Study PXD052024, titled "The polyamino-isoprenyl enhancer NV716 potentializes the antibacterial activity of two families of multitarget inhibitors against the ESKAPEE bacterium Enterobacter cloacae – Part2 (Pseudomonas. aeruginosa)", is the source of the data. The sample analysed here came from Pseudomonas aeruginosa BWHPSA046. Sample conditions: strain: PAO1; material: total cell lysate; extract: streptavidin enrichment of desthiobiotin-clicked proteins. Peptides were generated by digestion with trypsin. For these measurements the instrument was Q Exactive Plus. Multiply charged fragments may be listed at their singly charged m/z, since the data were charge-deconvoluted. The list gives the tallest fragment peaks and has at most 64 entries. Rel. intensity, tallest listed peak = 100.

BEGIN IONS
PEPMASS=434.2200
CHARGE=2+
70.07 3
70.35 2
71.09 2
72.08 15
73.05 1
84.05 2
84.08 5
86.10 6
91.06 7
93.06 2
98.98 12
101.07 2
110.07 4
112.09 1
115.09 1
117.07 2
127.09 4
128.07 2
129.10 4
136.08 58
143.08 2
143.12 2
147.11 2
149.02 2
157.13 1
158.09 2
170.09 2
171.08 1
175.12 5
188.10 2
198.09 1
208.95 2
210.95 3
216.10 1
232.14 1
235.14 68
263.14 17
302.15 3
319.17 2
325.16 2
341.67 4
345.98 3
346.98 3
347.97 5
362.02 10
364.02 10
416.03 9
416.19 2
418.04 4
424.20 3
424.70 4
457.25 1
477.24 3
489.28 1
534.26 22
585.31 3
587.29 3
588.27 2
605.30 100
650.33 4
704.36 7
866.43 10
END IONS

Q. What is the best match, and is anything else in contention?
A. YVAGSASGR
Est. probability: 0.99

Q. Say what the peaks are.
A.
- 72.08: immonium V
- 112.09: immonium R-NH3
- 136.08: immonium Y
- 158.09: y1-NH3
- 175.12: y1
- 198.09: int. AGS-H2O
- 216.10: int. AGS
- 232.14: y2
- 235.14: a2
- 263.14: b2
- 302.15: y3-NH3
- 319.17: y3
- 477.24: y5
- 534.26: y6
- 587.29: y7-H2O
- 588.27: y7-NH3
- 605.30: y7
- 704.36: y8

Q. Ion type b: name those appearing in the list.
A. b2.

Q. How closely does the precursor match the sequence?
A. The deviation from the calculated m/z of 434.2196 is +0.9 ppm.